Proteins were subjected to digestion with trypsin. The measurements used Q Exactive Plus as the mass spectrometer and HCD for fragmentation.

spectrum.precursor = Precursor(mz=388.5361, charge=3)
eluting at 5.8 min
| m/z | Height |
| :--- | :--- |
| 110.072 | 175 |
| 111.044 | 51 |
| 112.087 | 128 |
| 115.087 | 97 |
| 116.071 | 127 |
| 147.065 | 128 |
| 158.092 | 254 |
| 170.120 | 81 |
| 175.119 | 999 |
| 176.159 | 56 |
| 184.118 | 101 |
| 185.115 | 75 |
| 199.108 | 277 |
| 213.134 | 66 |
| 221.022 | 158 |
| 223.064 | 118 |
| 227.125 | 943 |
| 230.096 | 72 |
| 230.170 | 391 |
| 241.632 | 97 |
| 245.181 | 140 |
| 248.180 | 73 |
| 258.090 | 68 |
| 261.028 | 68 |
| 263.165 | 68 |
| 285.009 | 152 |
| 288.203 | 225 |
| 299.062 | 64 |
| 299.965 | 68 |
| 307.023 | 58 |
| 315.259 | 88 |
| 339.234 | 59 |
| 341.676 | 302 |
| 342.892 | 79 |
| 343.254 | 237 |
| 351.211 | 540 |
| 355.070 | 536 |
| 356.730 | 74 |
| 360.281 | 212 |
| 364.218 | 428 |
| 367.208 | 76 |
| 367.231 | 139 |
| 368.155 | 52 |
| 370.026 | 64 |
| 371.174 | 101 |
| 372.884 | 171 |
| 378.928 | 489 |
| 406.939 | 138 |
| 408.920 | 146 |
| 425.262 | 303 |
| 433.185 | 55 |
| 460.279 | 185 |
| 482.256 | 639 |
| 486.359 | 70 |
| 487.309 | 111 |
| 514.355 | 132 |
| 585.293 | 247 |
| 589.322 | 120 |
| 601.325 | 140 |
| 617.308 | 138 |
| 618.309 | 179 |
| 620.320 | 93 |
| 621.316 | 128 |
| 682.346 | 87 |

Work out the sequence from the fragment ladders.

The precursor at m/z 388.5361 with charge 3+ has a neutral mass of 1162.586 Da.

In the y series, reading runs from the C-terminus and begins at water plus a proton (19.018):
y1 175.119: +156.101 = R
y2 288.203: +113.084 = L/I
y3 425.262: +137.059 = H
y4 585.293: +160.031 = C(+57.02)
y5 682.346: +97.053 = P
Last y ion to whole peptide (MH+): 481.25 = possibly D + H, after taking off the terminal +229.16

b series, read from the N-terminus, starting from a proton (1.007):
b1 367.231: +366.224 = H with the terminal +229.16
b2 482.256: +115.025 = D

Calculated mass 1162.587 Da; matched peptide [+229.1629]-HDPC[+57.0215]HLR. The masses do not tell L from I, so that choice is not read from the ladders.

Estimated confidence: 99%
Interpreted peaks: {"Imm-H": 110.072, "Imm-R-17": 112.087, "y1-17": 158.092, "y1": 175.119, "b1^2+": 184.118, "y3^2+": 213.134, "tag ion": 230.170, "b2^2+": 241.632, "y2": 288.203, "a1": 339.234, "y5^2+": 341.676, "b1": 367.231, "y3": 425.262, "b2": 482.256, "y4": 585.293, "y5": 682.346}